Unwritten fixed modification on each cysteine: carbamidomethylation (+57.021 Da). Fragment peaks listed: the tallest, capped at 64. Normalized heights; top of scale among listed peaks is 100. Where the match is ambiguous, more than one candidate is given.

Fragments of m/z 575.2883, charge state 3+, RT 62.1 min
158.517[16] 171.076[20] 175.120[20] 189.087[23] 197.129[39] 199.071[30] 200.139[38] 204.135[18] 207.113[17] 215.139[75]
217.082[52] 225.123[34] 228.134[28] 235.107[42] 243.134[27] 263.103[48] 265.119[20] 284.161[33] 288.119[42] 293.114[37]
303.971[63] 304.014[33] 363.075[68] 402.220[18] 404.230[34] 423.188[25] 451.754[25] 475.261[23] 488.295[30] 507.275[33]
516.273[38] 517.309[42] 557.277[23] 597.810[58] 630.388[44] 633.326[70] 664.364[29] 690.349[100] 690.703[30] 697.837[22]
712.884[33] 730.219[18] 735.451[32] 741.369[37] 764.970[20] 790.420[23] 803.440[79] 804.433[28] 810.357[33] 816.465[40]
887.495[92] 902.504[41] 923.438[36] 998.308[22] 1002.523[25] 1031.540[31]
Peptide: ELSEAYEVLSDANKR 99%
Modified residues: none; Formula: C73H118N20O28; Precursor mass error: +0.4 ppm; Share of listed intensity explained: 38%; Protein: DnaJ heat shock protein family (Hsp40) member B6a (dnajb6a, Q6DHR2); Location: 48-62; Species: Danio rerio; Precursor neutral mass: 1722.843 Da; Residues whose order the peaks leave open: E1-L2, S10-D11, A12-K14
Ions assigned: 175.120 y1; 215.139 a2; 225.123 b2-H2O; 243.134 b2; 288.119 internal SEA; 402.220 y7 2+; 451.754 y8 2+; 488.295 y4; 507.275 y9-H2O 2+; 516.273 y9 2+; 597.810 y10 2+; 633.326 y11 2+; 690.349 y6; 697.837 y12 2+; 741.369 y13 2+; 803.440 y7; 902.504 y8; 1031.540 y9
Looks chimeric with: FDAGELITQR (2+, m/z 575.30): 263.103 b2; 517.309 y4; 630.388 y5; 887.495 y8; 1002.523 y9

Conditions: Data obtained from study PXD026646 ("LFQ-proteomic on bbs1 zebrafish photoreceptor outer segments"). Taxonomy: Danio rerio. The sample: material: photoreceptor outer segments (retina); genotype: bbs1 knockout; time: adult, 5 months; extract: sucrose gradient enriched outer segments. Protein cleavage by trypsin. Acquisition details: instrument Q Exactive HF, fragmentation HCD.